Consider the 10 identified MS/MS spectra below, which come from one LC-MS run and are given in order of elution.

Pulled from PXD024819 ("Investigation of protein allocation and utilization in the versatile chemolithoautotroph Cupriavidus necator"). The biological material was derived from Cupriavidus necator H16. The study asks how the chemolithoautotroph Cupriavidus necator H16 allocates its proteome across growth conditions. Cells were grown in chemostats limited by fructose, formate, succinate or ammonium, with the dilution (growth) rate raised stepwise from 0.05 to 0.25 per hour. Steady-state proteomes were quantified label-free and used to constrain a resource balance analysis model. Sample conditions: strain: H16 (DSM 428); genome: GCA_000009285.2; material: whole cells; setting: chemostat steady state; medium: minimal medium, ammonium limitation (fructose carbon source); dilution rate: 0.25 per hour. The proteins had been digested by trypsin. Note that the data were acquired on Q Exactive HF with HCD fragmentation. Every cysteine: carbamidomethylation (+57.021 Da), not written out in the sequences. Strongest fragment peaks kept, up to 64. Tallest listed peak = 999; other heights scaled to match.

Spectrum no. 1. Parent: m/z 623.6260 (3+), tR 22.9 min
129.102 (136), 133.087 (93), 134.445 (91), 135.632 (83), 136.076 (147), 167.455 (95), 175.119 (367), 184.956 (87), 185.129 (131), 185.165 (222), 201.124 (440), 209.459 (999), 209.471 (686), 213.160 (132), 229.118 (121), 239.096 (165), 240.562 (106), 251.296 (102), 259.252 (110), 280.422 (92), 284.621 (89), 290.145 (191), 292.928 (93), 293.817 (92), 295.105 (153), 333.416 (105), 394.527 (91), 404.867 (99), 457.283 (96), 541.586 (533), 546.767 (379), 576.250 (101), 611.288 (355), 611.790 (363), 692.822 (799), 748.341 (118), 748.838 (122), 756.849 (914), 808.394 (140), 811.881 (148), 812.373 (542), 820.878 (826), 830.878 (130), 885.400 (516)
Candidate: VEQQYETSITRDEDR
Estimated probability: 0.99
Other candidates: none in contention
Precursor error: +0.7 ppm
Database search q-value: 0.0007
From protein: Methyl-accepting chemotaxis protein (mcp, Q0JZJ8)
Assignments:
136.076: imm Y
175.119: y1
201.124: a2
229.118: b2
290.145: y2
546.767: y9^2+
611.288: y10^2+
611.790: y10^2+ isotope
692.822: y11^2+
748.341: y12-NH3^2+
748.838: y12-NH3^2+ isotope
756.849: y12^2+
812.373: y13-NH3^2+
820.878: y13^2+
885.400: y14^2+

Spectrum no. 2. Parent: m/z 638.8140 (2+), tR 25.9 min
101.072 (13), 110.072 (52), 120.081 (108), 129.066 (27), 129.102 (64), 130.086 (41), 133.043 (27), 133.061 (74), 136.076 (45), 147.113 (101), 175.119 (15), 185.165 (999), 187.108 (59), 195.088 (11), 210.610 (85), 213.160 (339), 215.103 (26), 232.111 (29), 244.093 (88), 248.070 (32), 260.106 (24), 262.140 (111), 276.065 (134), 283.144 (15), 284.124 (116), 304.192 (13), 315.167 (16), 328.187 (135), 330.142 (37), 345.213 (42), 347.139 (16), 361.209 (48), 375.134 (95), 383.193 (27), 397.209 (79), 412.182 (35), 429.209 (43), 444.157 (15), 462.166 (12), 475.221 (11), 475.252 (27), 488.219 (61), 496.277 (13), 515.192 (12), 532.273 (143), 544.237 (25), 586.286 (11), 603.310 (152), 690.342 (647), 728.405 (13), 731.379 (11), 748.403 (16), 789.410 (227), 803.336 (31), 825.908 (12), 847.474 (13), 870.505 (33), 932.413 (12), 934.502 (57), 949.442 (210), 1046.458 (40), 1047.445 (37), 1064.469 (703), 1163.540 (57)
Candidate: LVDCVSAGNVDK
Estimated probability: 0.99
Other candidates: none in contention
Precursor error: +0.4 ppm
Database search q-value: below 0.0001
From protein: Putative NADH dehydrogenase/NAD(P)H nitroreductase H16_A1142 (nfnB1, Q0KCI8)
Assignments:
101.072: int(AG-CO)
129.066: int(AG)
129.102: y1-H2O
130.086: y1-NH3
133.043: imm C(cam)
147.113: y1
185.165: a2
187.108: int(VS)
213.160: b2
215.103: int(VD)
232.111: int(CV-CO)
248.070: int(DC-CO)
260.106: int(CV)
262.140: y2
276.065: int(DC)
315.167: int(VSAG)
328.187: b3
330.142: int(SAGN)
347.139: int(CVS)
361.209: y3
375.134: int(VDC)
462.166: int(DCVS)
475.221: y9^2+
475.252: y4
488.219: b4
532.273: y5
586.286: y6-NH3
603.310: y6
690.342: y7
789.410: y8
932.413: y9-NH3
949.442: y9
1046.458: y10-H2O
1047.445: y10-NH3
1064.469: y10
1163.540: y11

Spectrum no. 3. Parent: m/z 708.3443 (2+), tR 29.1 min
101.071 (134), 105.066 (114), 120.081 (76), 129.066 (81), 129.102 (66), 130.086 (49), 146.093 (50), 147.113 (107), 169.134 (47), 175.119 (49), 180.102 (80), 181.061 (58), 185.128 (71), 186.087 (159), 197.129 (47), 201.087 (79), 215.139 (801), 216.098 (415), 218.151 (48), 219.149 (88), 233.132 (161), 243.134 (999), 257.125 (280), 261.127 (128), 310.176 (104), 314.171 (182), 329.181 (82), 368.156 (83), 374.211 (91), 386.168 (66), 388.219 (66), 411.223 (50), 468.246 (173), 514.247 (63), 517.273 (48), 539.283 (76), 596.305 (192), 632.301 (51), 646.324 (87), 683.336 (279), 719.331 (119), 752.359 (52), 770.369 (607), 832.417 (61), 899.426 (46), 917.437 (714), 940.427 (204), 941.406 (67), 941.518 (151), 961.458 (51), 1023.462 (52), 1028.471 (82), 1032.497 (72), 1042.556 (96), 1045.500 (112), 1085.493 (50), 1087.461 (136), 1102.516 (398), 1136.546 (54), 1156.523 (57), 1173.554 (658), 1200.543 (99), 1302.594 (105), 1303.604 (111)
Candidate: IEAGQFSSGAGTYK
Estimated probability: 0.99
Other candidates: none in contention
Precursor error: +0.8 ppm
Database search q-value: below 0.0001
From protein: Phosphomannomutase (manB2, Q0K7R0)
Assignments:
101.071: imm Q
120.081: imm F
129.066: int(AG)
129.102: y1-H2O
130.086: y1-NH3
147.113: y1
186.087: int(GQ)
201.087: int(EA)
215.139: a2
216.098: int(SGA)
243.134: b2
257.125: int(AGQ)
310.176: y2
314.171: b3
386.168: int(EAGQ)
411.223: y3
468.246: y4
514.247: y10-H2O^2+
539.283: y5
596.305: y6
646.324: b6
683.336: y7
752.359: y8-H2O
770.369: y8
899.426: y9-H2O
917.437: y9
1028.471: y10-NH3
1045.500: y10
1085.493: y11-NH3
1102.516: y11
1156.523: y12-NH3
1173.554: y12
1302.594: y13
1303.604: y13 isotope

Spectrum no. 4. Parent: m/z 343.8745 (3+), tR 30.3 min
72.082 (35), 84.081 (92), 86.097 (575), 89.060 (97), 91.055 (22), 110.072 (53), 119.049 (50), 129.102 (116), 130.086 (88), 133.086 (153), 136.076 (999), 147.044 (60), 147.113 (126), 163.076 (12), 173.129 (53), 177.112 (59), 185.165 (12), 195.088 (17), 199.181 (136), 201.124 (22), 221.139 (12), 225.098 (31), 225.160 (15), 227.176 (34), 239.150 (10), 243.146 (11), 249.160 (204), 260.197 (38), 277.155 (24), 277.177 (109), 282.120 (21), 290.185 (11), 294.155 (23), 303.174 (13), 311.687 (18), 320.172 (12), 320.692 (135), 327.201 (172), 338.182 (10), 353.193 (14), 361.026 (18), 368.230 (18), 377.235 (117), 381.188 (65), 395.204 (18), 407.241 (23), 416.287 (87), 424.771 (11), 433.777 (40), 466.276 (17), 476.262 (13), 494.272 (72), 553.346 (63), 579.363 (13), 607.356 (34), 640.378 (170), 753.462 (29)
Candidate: YLLSHGVLK
Estimated probability: 0.99
Other candidates: none in contention
Precursor error: -0.2 ppm
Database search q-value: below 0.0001
From protein: Aconitate hydratase (acnA, Q0K8F1)
Assignments:
72.082: imm V
84.081: imm K-NH3
86.097: imm L/I
110.072: imm H
129.102: y1-H2O
130.086: y1-NH3
136.076: imm Y
147.113: y1
173.129: int(LS-CO)
195.088: int(HG)
199.181: int(LL-CO)
201.124: int(LS)
225.098: int(SH)
227.176: int(LL)
249.160: a2
260.197: y2
277.155: b2
277.177: y5^2+
282.120: int(SHG)
294.155: int(HGV)
311.687: y6-H2O^2+
320.172: int(LSH-H2O)
320.692: y6^2+
338.182: int(LSH)
368.230: y7-H2O^2+
377.235: y7^2+
381.188: int(SHGV)
395.204: int(LSHG)
407.241: int(HGVL)
416.287: y4
424.771: y8-H2O^2+
433.777: y8^2+
553.346: y5
640.378: y6
753.462: y7

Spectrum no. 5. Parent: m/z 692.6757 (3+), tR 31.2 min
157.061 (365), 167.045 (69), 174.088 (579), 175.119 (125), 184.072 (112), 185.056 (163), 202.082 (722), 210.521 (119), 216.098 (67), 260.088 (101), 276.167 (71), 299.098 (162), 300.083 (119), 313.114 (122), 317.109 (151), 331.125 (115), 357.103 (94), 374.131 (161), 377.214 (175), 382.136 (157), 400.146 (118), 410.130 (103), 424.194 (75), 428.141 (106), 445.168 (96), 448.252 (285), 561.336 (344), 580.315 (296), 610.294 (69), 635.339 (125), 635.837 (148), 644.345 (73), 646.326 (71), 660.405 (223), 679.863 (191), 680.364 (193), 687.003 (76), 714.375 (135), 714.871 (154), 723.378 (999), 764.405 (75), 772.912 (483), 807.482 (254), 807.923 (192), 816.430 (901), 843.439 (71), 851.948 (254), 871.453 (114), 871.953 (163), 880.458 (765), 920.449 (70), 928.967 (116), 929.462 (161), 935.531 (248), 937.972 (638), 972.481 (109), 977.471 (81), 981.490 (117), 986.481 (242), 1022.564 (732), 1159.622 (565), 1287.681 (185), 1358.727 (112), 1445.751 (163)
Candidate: NSDGASVSAQHSQFVLATTR
Estimated probability: 0.99
Other candidates: none in contention
Precursor error: +1.0 ppm
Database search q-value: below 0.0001
From protein: Metalloprotease PmbA (pmbA, Q0K887)
Assignments:
174.088: a2
175.119: y1
184.072: b2-H2O
185.056: b2-NH3
202.082: b2
216.098: int(SQ)
260.088: int(SDG)
276.167: y2
299.098: b3-H2O
300.083: b3-NH3
317.109: b3
331.125: int(SDGA)
357.103: b4-NH3
374.131: b4
377.214: y3
424.194: int(SAQH)
428.141: b5-NH3
445.168: b5
448.252: y4
561.336: y5
580.315: y10^2+
635.339: y11-H2O^2+
635.837: y11-NH3^2+
644.345: y11^2+
660.405: y6
679.863: y12^2+
680.364: y12^2+ isotope
687.003: parent-NH3^3+
714.375: y13-H2O^2+
714.871: y13-NH3^2+
723.378: y13^2+
764.405: y14-NH3^2+
772.912: y14^2+
807.923: y15-NH3^2+
816.430: y15^2+
843.439: y16-NH3^2+
851.948: y16^2+
871.453: y17-H2O^2+
871.953: y17-NH3^2+
880.458: y17^2+
928.967: y18-H2O^2+
929.462: y18-NH3^2+
935.531: y8
937.972: y18^2+
972.481: y19-H2O^2+
981.490: y19^2+
1022.564: y9
1159.622: y10
1287.681: y11
1358.727: y12
1445.751: y13

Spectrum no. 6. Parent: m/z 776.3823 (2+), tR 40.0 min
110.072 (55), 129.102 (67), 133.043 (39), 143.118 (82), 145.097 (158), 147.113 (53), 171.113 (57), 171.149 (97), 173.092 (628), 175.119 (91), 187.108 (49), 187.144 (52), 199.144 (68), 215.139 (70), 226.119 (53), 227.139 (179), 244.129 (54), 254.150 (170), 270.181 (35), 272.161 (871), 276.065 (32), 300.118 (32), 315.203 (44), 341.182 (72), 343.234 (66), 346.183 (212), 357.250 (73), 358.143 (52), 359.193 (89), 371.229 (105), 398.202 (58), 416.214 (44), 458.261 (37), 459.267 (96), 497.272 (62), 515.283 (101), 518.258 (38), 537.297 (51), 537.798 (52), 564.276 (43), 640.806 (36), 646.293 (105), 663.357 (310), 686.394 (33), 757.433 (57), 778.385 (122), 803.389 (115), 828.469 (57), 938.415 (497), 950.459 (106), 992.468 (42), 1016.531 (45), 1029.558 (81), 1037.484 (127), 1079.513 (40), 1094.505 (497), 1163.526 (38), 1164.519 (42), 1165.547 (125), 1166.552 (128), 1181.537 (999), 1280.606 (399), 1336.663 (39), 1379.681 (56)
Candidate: TAVVSGVCDGFIGNR
Estimated probability: 0.99
Other candidates: none in contention
Precursor error: -0.7 ppm
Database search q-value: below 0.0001
From protein: 3-hydroxyacyl-CoA dehydrogenase (H16_A1526, Q0KBG3)
Assignments:
133.043: imm C(cam)
143.118: int(AV-CO)
145.097: a2
171.113: int(AV)
171.149: int(VV-CO)
173.092: b2
175.119: y1
187.108: int(VS)
199.144: int(VV)
226.119: int(VSG-H2O)
244.129: int(VSG)
254.150: b3-H2O
270.181: int(AVV)
272.161: b3
276.065: int(CD)
343.234: a4
346.183: y3
371.229: b4
458.261: b5
459.267: y4
497.272: b6-H2O
515.283: b6
640.806: y12^2+
663.357: y6
778.385: y7
938.415: y8
1037.484: y9
1094.505: y10
1163.526: y11-H2O
1164.519: y11-NH3
1181.537: y11
1280.606: y12
1379.681: y13

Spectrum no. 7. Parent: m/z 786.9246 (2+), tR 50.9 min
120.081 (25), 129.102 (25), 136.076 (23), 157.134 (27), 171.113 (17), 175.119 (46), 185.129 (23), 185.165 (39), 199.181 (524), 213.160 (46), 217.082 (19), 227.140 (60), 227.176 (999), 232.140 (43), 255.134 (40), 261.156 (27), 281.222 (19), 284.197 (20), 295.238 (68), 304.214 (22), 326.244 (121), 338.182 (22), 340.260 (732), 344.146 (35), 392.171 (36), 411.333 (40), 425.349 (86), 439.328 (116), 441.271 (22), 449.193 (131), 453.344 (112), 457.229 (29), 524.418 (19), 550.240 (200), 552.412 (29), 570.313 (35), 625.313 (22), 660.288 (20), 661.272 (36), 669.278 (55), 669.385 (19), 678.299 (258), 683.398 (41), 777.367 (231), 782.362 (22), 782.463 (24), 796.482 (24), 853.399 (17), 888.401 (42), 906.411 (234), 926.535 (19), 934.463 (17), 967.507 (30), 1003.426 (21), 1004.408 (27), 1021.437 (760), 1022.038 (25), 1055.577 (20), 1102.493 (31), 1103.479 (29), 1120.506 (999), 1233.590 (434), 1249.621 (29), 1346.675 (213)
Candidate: LLLIVDEVQTGCGR
Estimated probability: 0.99
Other candidates: none in contention
Precursor error: +0.3 ppm
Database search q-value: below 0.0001
From protein: Acetylornithine aminotransferase (argD, Q0K7C1)
Assignments:
175.119: y1
185.165: int(IV-CO)
199.181: a2
213.160: int(IV)
227.176: b2
232.140: y2
326.244: int(LIV)
340.260: b3
344.146: int(VDE)
392.171: y3
425.349: a4
439.328: int(LLIV)
441.271: int(LIVD)
449.193: y4
453.344: b4
457.229: int(IVDE)
524.418: a5
550.240: y5
552.412: b5
660.288: y6-H2O
661.272: y6-NH3
678.299: y6
777.367: y7
796.482: b7
888.401: y8-H2O
906.411: y8
1003.426: y9-H2O
1004.408: y9-NH3
1021.437: y9
1102.493: y10-H2O
1103.479: y10-NH3
1120.506: y10
1233.590: y11
1346.675: y12

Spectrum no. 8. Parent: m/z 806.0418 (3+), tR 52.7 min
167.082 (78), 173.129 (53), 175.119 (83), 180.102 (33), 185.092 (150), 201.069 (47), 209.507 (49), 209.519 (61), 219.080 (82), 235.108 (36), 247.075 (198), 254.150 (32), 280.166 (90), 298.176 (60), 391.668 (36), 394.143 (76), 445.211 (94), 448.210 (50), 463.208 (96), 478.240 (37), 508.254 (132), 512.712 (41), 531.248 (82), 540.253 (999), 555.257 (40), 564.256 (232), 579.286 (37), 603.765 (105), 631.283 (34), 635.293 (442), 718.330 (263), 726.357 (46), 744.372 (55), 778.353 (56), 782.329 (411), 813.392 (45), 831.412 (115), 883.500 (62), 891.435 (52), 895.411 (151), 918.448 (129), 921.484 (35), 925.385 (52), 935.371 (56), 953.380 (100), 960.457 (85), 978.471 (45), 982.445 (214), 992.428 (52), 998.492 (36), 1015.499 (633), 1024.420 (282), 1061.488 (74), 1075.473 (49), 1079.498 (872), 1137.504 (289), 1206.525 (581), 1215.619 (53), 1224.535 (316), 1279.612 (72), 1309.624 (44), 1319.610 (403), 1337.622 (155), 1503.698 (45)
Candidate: MDFSFTSHAISIPSIM(ox)ATCQR
Estimated probability: 0.99
Other candidates: none in contention
Precursor error: +0.6 ppm
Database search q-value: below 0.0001
From protein: Hydrogenase maturation protease (hoxW, Q79IP0)
Assignments:
167.082: int(PS-H2O)
175.119: y1
185.092: int(PS)
219.080: a2
235.108: int(FS)
247.075: b2
280.166: int(SIP-H2O)
298.176: int(SIP)
391.668: y6^2+
394.143: b3
445.211: int(PSIM(ox))
448.210: y7^2+
463.208: y3
508.254: y9-CH4SO^2+
512.712: b9^2+
531.248: y9-H2O^2+
540.253: y9^2+
564.256: y4
603.765: b11-H2O^2+
635.293: y5
718.330: y6-CH4SO
782.329: y6
831.412: y7-CH4SO
895.411: y7
918.448: y8-CH4SO
925.385: a8
935.371: b8-H2O
953.380: b8
982.445: y8
1015.499: y9-CH4SO
1024.420: b9
1061.488: y9-H2O
1079.498: y9
1137.504: b10
1206.525: b11-H2O
1215.619: y11-CH4SO
1224.535: b11
1279.612: y11
1309.624: a12
1319.610: b12-H2O
1337.622: b12
1503.698: b14-H2O

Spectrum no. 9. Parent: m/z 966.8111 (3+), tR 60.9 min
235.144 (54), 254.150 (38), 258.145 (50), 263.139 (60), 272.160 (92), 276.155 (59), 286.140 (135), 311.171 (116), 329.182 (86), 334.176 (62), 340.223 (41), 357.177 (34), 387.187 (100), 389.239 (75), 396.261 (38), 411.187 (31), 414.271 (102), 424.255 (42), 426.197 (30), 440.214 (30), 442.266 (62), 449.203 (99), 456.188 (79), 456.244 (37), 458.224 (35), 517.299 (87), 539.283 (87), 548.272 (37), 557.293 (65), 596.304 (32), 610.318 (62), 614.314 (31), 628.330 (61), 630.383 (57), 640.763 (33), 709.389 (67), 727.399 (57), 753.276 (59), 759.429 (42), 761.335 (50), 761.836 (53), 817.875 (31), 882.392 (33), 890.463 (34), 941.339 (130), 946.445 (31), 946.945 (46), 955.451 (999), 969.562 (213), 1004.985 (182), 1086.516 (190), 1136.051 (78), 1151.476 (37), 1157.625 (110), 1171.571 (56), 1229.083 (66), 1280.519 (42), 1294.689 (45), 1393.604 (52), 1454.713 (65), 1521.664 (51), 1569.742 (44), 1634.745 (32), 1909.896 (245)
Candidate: GLTGLDAVYVPGWDCHGMPIEIQIEK
Estimated probability: 0.99
Other candidates: none in contention
Precursor error: +0.8 ppm
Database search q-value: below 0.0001
From protein: Isoleucine--tRNA ligase (ileS, Q0K7A0)
Assignments:
235.144: int(VY-CO)
254.150: b3-H2O
258.145: y2-H2O
263.139: int(VY)
272.160: b3
276.155: y2
286.140: int(GLD)
311.171: b4-H2O
329.182: b4
334.176: int(AVY)
357.177: int(GLDA)
387.187: int(TGLD)
389.239: y3
414.271: a5
424.255: b5-H2O
442.266: b5
449.203: int(DAVY)
456.188: int(PGWD)
517.299: y4
539.283: b6-H2O
557.293: b6
610.318: b7-H2O
628.330: b7
630.383: y5
709.389: b8-H2O
727.399: b8
753.276: int(PGWDCH)
759.429: y6
890.463: b9
946.445: y16-H2O^2+
946.945: y16-NH3^2+
955.451: y16^2+
969.562: y8
1004.985: y17^2+
1086.516: y18^2+
1136.051: y19^2+
1157.625: y10
1171.571: y20^2+
1229.083: y21^2+
1294.689: y11
1454.713: y12
1569.742: y13
1909.896: y16

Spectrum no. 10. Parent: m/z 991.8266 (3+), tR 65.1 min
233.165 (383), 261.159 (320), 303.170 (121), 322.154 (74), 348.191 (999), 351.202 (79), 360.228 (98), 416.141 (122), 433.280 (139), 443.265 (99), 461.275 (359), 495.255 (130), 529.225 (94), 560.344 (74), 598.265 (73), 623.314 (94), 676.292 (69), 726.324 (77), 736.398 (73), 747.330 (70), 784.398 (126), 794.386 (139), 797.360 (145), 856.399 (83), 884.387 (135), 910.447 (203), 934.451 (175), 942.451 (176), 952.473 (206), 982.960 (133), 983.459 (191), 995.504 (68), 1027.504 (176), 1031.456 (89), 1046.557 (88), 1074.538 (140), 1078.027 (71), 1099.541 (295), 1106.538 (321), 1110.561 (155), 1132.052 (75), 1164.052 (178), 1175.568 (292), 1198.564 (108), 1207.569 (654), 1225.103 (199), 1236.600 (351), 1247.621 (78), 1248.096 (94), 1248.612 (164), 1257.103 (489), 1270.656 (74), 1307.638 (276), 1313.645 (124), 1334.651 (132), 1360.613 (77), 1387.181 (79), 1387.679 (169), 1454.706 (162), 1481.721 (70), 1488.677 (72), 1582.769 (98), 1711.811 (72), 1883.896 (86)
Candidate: TVFIVSDGTGITAETFSHSILAQFEM(ox)R
Estimated probability: 0.99
Other candidates: none in contention
Precursor error: -0.3 ppm
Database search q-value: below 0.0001
Assignments:
233.165: int(FI-CO)
261.159: int(FI)
322.154: y2
348.191: b3
360.228: int(VFI)
433.280: a4
443.265: b4-H2O
461.275: b4
560.344: b5
598.265: y4
726.324: y5
797.360: y6
910.447: y7
942.451: y16^2+
995.504: y18-CH4SO^2+
1027.504: y18^2+
1046.557: y9-CH4SO
1074.538: y20-CH4SO^2+
1078.027: y19^2+
1106.538: y20^2+
1110.561: y9
1132.052: y21-CH4SO^2+
1164.052: y21^2+
1175.568: y22-CH4SO^2+
1198.564: y22-H2O^2+
1207.569: y22^2+
1225.103: y23-CH4SO^2+
1247.621: y10
1248.096: y23-H2O^2+
1257.103: y23^2+
1270.656: y11-CH4SO
1313.645: y24^2+
1334.651: y11
1387.181: y25^2+
1387.679: y25^2+ isotope
1481.721: y12
1582.769: y13
1711.811: y14
1883.896: y16